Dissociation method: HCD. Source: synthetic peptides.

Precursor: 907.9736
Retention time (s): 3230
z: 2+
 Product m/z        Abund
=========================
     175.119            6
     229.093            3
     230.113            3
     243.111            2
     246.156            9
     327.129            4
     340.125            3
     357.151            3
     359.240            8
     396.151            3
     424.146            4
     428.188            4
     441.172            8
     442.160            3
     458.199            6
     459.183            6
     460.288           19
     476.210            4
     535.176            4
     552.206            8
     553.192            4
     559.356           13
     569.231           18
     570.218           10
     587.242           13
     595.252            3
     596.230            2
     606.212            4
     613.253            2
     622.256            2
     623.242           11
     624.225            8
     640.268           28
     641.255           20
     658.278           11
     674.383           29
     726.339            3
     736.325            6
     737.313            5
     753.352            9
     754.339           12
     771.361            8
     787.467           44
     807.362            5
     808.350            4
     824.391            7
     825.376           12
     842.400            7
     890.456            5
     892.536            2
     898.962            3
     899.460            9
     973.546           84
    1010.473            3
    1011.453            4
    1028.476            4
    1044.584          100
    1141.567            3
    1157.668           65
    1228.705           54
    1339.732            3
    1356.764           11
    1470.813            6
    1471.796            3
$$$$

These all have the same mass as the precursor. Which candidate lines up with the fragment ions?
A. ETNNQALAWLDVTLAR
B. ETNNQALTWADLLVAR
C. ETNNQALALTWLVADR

(A)
Tally of matched b and y ions: 20 for A, 11 for B and 12 for C.

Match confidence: 99%
Fragment assignments: y1 (175.119) | NN internal (229.093) | NQ internal (243.111) | y2 (246.156) | b3-H2O (327.129) | NNQ internal (357.151) | y3 (359.240) | NNQA internal (428.188) | b4-H2O (441.172) | b4-NH3 (442.160) | TNNQ internal (458.199) | b4 (459.183) | y4 (460.288) | y5 (559.356) | b5-H2O (569.231) | b5-NH3 (570.218) | b5 (587.242) | b6-H2O (640.268) | b6-NH3 (641.255) | b6 (658.278) | y6 (674.383) | b7-H2O (753.352) | b7-NH3 (754.339) | b7 (771.361) | y7 (787.467) | b8-H2O (824.391) | b8-NH3 (825.376) | b8 (842.400) | precursor-H2O 2+ (898.962) | precursor-NH3 2+ (899.460) | y8 (973.546) | b9-H2O (1010.473) | b9-NH3 (1011.453) | b9 (1028.476) | y9 (1044.584) | b10 (1141.567) | y10 (1157.668) | y11 (1228.705) | y12-NH3 (1339.732) | y12 (1356.764) | y13 (1470.813)